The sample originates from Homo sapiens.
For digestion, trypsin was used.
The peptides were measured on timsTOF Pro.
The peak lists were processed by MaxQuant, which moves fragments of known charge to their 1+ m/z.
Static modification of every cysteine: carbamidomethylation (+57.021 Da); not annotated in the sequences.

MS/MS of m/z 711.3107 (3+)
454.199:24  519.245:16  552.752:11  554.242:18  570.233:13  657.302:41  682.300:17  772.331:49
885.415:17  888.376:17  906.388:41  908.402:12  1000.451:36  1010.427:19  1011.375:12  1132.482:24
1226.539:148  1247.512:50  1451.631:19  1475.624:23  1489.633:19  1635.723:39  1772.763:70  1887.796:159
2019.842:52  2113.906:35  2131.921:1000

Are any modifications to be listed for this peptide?
Negative.

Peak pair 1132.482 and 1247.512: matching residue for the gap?
The gap amounts to 115.030; the matching residue is aspartate (D) at residue mass 115.027.

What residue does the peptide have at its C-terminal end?
R = arginine.

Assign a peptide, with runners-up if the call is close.
LMDHGQSHPEDIDMYSTR (0.99)

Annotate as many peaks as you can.
parent = 2131.92 | y16 = 1887.80 | y10 = 1226.54 | y15 = 1772.76 | b11 = 1247.51 | y6 = 772.33 | b8 = 906.39 | y5 = 657.30 | y14 = 1635.72 | y8 = 1000.45 | b10 = 1132.48 | b13 = 1475.62 | b5 = 554.24 | y7 = 885.42 | b6 = 682.30 | b8-H2O = 888.38

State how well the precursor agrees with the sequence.
Against the calculated m/z of 711.3106, the error is +0.2 ppm.

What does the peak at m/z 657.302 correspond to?
That's y5 at m/z 657.302, in other words the last 5 residues (MYSTR), charge 1+.

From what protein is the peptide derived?
MICOS complex subunit MIC27 (APOOL, Q6UXV4), residues 250 to 267.

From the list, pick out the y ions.
y5, y6, y7, y8, y10, y14, y15 and y16.